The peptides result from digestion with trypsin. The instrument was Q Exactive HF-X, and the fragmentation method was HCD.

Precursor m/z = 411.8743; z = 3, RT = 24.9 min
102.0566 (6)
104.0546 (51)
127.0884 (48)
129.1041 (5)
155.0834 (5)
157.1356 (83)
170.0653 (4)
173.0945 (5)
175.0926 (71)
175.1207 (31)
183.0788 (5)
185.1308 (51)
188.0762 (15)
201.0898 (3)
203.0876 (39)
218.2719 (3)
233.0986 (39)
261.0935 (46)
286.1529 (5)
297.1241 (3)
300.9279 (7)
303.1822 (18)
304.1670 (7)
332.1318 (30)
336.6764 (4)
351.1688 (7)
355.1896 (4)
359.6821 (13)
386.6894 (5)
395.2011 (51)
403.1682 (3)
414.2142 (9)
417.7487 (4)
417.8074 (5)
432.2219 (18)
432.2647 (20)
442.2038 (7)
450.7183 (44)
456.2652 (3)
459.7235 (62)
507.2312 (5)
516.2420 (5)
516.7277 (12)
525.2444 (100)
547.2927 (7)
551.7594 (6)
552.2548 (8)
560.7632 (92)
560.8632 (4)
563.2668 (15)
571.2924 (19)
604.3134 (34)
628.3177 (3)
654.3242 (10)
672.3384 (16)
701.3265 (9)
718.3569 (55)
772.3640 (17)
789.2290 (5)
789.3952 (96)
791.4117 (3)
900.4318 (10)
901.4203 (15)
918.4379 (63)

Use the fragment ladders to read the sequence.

Since the precursor at m/z 411.8743 has charge 3+, its neutral mass is 1232.601 Da.

The y series is read from the C-terminus and starts from water plus a proton (19.018):
y1 175.1207: +156.1029 = R
y2 304.1670: +129.0463 = E
y3 432.2647: +128.0977 = K
y4 547.2927: +115.0280 = D
y5 604.3134: +57.0207 = G
y6 718.3569: +114.0435 = N
y7 789.3952: +71.0383 = A
y8 918.4379: +129.0427 = E
Whole peptide (MH+) minus the last y ion: 315.17 = an unread stretch

From these steps alone: [gap 315.17]EANGDKER.

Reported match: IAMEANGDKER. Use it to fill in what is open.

IAM accounts for the 315.17 gap (calc. 315.162).
Calculated mass 1232.582 Da; observed 1232.601 Da.

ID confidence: 99%
Annotated peaks:
525.2444: y9 2+
789.3952: y7
560.7632: y10 2+
157.1356: a2
175.0926: AM-CO internal
918.4379: y8
459.7235: y8 2+
718.3569: y6
104.0546: Imm-M
395.2011: y7 2+
185.1308: b2
261.0935: ME internal
450.7183: y8-H2O 2+
203.0876: AM internal
233.0986: ME-CO internal
604.3134: y5
175.1207: y1
332.1318: AME internal
432.2647: y3
772.3640: y7-NH3
901.4203: y8-NH3
359.6821: y6 2+
516.7277: y9-NH3 2+
900.4318: y8-H2O
701.3265: y6-NH3
552.2548: y10-NH3 2+
304.1670: y2
547.2927: y4
351.1688: y6-NH3 2+
102.0566: Imm-E
551.7594: y10-H2O 2+
386.6894: y7-NH3 2+
286.1529: y2-H2O
183.0788: EA-H2O internal
173.0945: EA-CO internal
516.2420: y9-H2O 2+
201.0898: EA internal
403.1682: AMEA internal
Probably mixed in: LRGEDTMEQR, charge 3, m/z 412.21; its peaks: y2 303.1822, b4 456.2652, y4 563.2668, b5 571.2924, b6 672.3384